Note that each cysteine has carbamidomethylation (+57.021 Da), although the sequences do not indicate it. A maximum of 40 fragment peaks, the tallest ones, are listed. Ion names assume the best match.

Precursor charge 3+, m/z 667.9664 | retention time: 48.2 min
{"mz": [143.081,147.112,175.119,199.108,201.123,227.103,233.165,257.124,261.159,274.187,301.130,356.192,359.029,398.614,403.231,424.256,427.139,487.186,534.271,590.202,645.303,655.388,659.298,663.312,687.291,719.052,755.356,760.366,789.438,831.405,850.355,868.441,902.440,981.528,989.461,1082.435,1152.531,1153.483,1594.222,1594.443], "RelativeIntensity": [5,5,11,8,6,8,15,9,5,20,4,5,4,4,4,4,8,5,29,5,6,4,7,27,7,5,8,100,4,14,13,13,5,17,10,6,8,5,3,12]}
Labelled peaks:
* 175.12 = y1 +R
* 274.19 = y2 +V
* 403.23 = y3 +E
* 534.27 = y4 +M
* 663.31 = y5 +E
* 760.37 = y6 +P
* 831.41 = y7 +A
* 902.44 = y8 +A
* 1152.53 = y10 +YS
* 261.16 = b2 +FL
* 687.29 = b5 +CEH
* 850.36 = b6 +Y
* 645.30 = y5-H2O
* 1082.44 = b8-H2O
* 1153.48 = b9-H2O
* 233.17 = a2
* 659.30 = a5
* 143.08 = int AA
* 199.11 = int PE-CO
* 227.10 = int PE
* 301.13 = int HY
* 427.14 = int CEH
* 487.19 = int PEME
* 590.20 = int CEHY
Call: FLCEHYYSAAPEMEVR (0.99)
Modified residues: only the fixed ones; Formula: C89H128N22O27S2; Cleavages seen: 11 of 15; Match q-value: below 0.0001; Organism: Schistosoma mansoni

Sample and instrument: The sample was prepared from Schistosoma mansoni. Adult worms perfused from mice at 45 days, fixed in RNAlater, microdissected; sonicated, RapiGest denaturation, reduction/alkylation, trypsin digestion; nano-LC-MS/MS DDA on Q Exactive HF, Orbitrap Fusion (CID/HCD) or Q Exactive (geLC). The sample: material: esophageal fragment; time: adult, 45 days after mouse infection. Proteins were proteolysed with trypsin.